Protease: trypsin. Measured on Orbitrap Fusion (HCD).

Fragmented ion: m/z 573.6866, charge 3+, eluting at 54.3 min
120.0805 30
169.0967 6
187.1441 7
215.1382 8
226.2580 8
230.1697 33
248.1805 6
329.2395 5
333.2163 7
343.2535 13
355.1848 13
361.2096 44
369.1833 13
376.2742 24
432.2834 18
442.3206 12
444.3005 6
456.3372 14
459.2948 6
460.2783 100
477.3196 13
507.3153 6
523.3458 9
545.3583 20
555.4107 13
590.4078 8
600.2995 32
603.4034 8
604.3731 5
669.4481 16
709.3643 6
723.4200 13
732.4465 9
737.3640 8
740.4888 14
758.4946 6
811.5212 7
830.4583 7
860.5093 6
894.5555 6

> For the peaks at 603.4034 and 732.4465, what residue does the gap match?
The gap comes to 129.0431. The residue that fits is glutamate (E), residue mass 129.0426.

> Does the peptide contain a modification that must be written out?
Yes, the peptide carries a TMT 6/10/11-plex tag on the N-terminus and a TMT 6/10/11-plex tag on K11.

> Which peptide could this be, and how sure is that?
(tmt)-LIFEQTPALTK(tmt)
Match confidence: 0.99

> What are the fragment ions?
{"120.0805": "F immonium", "230.1697": "whole tag", "343.2535": "b1", "376.2742": "y1", "456.3372": "b2", "477.3196": "y2", "590.4078": "y3", "603.4034": "b3", "732.4465": "b4", "740.4888": "y5-H2O", "758.4946": "y5", "860.5093": "b5"}